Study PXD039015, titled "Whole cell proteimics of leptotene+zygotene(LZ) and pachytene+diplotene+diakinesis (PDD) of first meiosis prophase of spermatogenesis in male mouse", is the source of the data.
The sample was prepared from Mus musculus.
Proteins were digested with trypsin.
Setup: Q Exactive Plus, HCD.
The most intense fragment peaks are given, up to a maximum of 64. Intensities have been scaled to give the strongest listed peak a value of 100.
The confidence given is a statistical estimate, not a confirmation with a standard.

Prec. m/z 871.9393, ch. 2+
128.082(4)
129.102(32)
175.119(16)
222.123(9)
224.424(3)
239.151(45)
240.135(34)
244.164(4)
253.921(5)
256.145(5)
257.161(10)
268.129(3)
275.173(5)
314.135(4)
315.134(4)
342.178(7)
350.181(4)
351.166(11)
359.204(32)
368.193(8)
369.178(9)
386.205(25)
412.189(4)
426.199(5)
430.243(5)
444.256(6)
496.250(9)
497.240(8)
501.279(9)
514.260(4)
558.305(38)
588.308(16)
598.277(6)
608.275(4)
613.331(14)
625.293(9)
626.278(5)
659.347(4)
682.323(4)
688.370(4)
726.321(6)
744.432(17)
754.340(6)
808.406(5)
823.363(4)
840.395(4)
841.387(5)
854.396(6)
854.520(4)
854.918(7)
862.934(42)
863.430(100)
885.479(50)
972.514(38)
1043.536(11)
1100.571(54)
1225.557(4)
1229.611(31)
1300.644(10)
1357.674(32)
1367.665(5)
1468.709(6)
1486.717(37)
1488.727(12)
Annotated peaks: 175.119 = y1, 239.151 = b2-H2O, 240.135 = b2-NH3, 257.161 = b2, 342.178 = y3-NH3, 359.204 = y3, 368.193 = b3-H2O, 369.178 = b3-NH3, 386.205 = b3, 426.199 = b4-NH3, 430.243 = y4, 496.250 = b5-H2O, 497.240 = b5-NH3, 501.279 = y5, 514.260 = b5, 588.308 = y6, 625.293 = b6-H2O, 626.278 = b6-NH3, 682.323 = b7-H2O, 754.340 = b8-NH3, 840.395 = b9-H2O, 862.934 = parent-H2O 2+, 863.430 = parent-NH3 2+, 885.479 = y9, 972.514 = y10, 1100.571 = y12, 1229.611 = y13, 1300.644 = y14, 1357.674 = y15, 1468.709 = y16-H2O, 1486.717 = y16
Peptide: QKEGAEGASPSLSAAPSR
Estimated probability: 99%
Modifications: none
Calculated monoisotopic mass: 1741.8595 Da
Bond coverage: 12 of 17